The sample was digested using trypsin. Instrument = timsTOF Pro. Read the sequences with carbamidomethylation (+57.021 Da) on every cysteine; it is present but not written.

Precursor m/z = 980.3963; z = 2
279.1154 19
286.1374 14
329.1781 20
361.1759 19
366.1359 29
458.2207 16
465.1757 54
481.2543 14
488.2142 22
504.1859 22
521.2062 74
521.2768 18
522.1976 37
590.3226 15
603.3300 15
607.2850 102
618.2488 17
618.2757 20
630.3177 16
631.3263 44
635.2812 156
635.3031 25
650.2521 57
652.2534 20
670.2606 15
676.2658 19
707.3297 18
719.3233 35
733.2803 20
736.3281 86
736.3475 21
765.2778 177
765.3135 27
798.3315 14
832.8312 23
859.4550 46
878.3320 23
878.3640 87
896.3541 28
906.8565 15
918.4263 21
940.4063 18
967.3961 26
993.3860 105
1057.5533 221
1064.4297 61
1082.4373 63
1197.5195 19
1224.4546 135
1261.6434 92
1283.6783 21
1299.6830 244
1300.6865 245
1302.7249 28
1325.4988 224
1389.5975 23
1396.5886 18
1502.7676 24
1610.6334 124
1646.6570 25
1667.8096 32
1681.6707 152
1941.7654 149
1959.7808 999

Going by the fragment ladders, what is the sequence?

Since the precursor at m/z 980.3963 has charge 2+, its neutral mass is 1958.778 Da.

y ladder as read from the C-terminus, with water plus a proton (19.018) as the base:
y ion 361.1759: +342.1581 = a gap, not read here
y ion 521.2062: +160.0303 = C(+57.02)
y ion 650.2521: +129.0459 = E
y ion 765.2778: +115.0257 = D
y ion 878.3640: +113.0862 = L/I
y ion 993.3860: +115.0220 = D
y ion 1064.4297: +71.0437 = A
y ion 1224.4546: +160.0249 = C(+57.02)
y ion 1325.4988: +101.0442 = T
y ion 1610.6334: +285.1346 = maybe E + R, or V + W; order not shown
y ion 1681.6707: +71.0373 = A
How far from the last y ion to MH+? 278.11 = maybe F + M; order not shown

Here is the b series, read from the N-terminus and starting from a proton (1.007):
b2 279.1154: +278.1081 = maybe D + Y, or F + M; order not shown
b ion 465.1757: +186.0603 = maybe W, or A + D, or E + G; order not shown
b ion 522.1976: +57.0219 = G
b ion 635.2812: +113.0836 = L/I
b ion 736.3281: +101.0469 = T
b ion 896.3541: +160.0260 = C(+57.02)
b ion 967.3961: +71.0420 = A

b 465.1757 plus y 1610.6334 differs from the neutral mass plus two protons by 115.02 = D

So far the sequence reads <gap 278.1081>ADGLTCADLDEC<gap 342.1581>, with masses in place of the unread parts. L stands for leucine or isoleucine, which have the same mass.

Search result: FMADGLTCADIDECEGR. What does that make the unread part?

The gap of 278.1081 is FM, calculated 278.109.
The gap of 342.1581 is EGR, calculated 342.165.
Its calculated mass is 1958.781 Da, and the precursor gives 1958.778.

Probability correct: 99%
Assigned peaks: 361.1759 = y3 | 521.2062 = y4 | 650.2521 = y5 | 765.2778 = y6 | 878.3640 = y7 | 993.3860 = y8 | 1064.4297 = y9 | 1224.4546 = y10 | 1325.4988 = y11 | 1610.6334 = y14 | 1681.6707 = y15 | 906.8565 = y16++ | 279.1154 = b2 | 465.1757 = b4 | 522.1976 = b5 | 635.2812 = b6 | 736.3281 = b7 | 896.3541 = b8 | 967.3961 = b9 | 832.8312 = y15-NH3++ | 504.1859 = b5-H2O | 607.2850 = a6 | 1959.7808 = precursor | 286.1374 = internal-DGL